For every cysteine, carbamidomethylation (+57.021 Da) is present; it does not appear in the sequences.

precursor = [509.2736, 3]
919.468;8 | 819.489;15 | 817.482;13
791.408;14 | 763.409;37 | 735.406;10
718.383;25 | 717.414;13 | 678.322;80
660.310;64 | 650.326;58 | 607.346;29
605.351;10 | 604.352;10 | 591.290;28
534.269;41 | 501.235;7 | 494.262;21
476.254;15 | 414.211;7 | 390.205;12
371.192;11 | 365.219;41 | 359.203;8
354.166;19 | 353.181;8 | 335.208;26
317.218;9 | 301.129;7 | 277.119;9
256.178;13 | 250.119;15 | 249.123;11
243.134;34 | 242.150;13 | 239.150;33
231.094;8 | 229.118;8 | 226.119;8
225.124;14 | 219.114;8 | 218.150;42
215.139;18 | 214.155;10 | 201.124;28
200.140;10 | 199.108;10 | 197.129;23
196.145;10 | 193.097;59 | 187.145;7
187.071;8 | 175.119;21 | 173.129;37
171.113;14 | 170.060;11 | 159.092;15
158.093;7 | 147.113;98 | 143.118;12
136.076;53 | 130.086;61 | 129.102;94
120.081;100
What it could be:
  VRYDGSLQLEFAK, very strong, 99%
Modified residues: none | Molecular formula: C69H108N18O21 | Error: +3.5 ppm | Explained intensity: 74% | Bonds covered: 10 of 12 | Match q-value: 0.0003 | Species: Treponema denticola
Peak identities:
919.468;8 [b8] | 819.489;15 [unknown] | 817.482;13 [unknown]
791.408;14 [b7] | 763.409;37 [precursor^2+] | 735.406;10 [y6]
718.383;25 [y6-NH3] | 717.414;13 [unknown] | 678.322;80 [b6]
660.310;64 [b6-H2O] | 650.326;58 [a6] | 607.346;29 [y5]
605.351;10 [unknown] | 604.352;10 [unknown] | 591.290;28 [b5]
534.269;41 [b4] | 501.235;7 [unknown] | 494.262;21 [y4]
476.254;15 [y4-H2O] | 414.211;7 [unknown] | 390.205;12 [internal LEF]
371.192;11 [internal QLE] | 365.219;41 [y3] | 359.203;8 [y6-H2O^2+]
354.166;19 [unknown] | 353.181;8 [internal QLE-H2O] | 335.208;26 [unknown]
317.218;9 [unknown] | 301.129;7 [unknown] | 277.119;9 [internal EF]
256.178;13 [b2] | 250.119;15 [unknown] | 249.123;11 [internal EF-CO]
243.134;34 [internal LE] | 242.150;13 [internal LQ] | 239.150;33 [b2-NH3]
231.094;8 [unknown] | 229.118;8 [unknown] | 226.119;8 [unknown]
225.124;14 [internal LE-H2O] | 219.114;8 [internal FA] | 218.150;42 [y2]
215.139;18 [internal LE-CO] | 214.155;10 [internal LQ-CO] | 201.124;28 [y2-NH3]
200.140;10 [y2-H2O] | 199.108;10 [unknown] | 197.129;23 [unknown]
196.145;10 [unknown] | 193.097;59 [unknown] | 187.145;7 [unknown]
187.071;8 [unknown] | 175.119;21 [unknown] | 173.129;37 [unknown]
171.113;14 [unknown] | 170.060;11 [unknown] | 159.092;15 [unknown]
158.093;7 [unknown] | 147.113;98 [y1] | 143.118;12 [unknown]
136.076;53 [immonium Y] | 130.086;61 [y1-NH3] | 129.102;94 [y1-H2O]
120.081;100 [b2-NH3^2+]

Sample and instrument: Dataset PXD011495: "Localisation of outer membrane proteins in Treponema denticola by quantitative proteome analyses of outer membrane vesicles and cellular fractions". This one is from Treponema denticola ATCC 35405. SDS-PAGE for 6 min, in-gel trypsin digestion, Orbitrap (Q Exactive) LC-MS/MS, label-free quantification with MaxQuant. Sample conditions: strain: ATCC 35405. Proteolysis: trypsin. The measurements used Q Exactive as the mass spectrometer and HCD for fragmentation.